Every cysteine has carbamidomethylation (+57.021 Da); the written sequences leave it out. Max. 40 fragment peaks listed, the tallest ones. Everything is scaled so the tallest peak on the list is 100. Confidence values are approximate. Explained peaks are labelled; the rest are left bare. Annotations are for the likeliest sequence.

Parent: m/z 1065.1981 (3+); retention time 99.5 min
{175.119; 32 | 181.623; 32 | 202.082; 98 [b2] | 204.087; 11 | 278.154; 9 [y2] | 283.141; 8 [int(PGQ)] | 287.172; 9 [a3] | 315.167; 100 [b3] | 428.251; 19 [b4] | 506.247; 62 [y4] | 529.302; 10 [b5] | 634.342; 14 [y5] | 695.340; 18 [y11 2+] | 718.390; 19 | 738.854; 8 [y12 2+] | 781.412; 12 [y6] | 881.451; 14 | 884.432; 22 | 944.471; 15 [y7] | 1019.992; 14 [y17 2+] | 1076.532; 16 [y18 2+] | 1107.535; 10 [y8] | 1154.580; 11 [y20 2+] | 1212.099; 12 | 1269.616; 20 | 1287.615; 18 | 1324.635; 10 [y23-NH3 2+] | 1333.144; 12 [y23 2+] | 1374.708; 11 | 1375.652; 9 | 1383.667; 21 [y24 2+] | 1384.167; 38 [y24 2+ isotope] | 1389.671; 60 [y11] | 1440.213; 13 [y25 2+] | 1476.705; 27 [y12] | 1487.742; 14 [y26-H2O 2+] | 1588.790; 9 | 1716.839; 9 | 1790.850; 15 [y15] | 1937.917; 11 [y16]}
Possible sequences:
#1 SNLLTQDNGVLTFSNLSPGQYYFKPMMK (confidence 0.99)
Molecular formula: C144H221N35O43S2 | Precursor error: +3.2 ppm | Explained intensity: 75% | Protein's organism: Cricetulus griseus | Observed mass: 3192.572 Da | Residues the ladder does not order: S1-N2, Q6-N8, G9-V10, S14-L16, P18-Q20, P25-M26, M27-K28

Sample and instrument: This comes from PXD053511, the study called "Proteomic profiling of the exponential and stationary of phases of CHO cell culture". The sample under study is from Cricetulus griseus. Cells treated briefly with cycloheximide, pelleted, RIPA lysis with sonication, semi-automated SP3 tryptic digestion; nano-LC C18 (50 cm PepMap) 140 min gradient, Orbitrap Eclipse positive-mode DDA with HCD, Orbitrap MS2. Conditions of this sample: strain: CHO-K1GS (non-antibody producing); material: cell pellet; medium: CD FortiCHO with 4 mM L-glutamine; treatment: cycloheximide before harvest; dose: 100 µg/ml for 5 min; time: 96 h (exponential phase). The peptides come from proteins digested with trypsin. Tandem mass spectra were obtained on Orbitrap Eclipse by means of HCD fragmentation.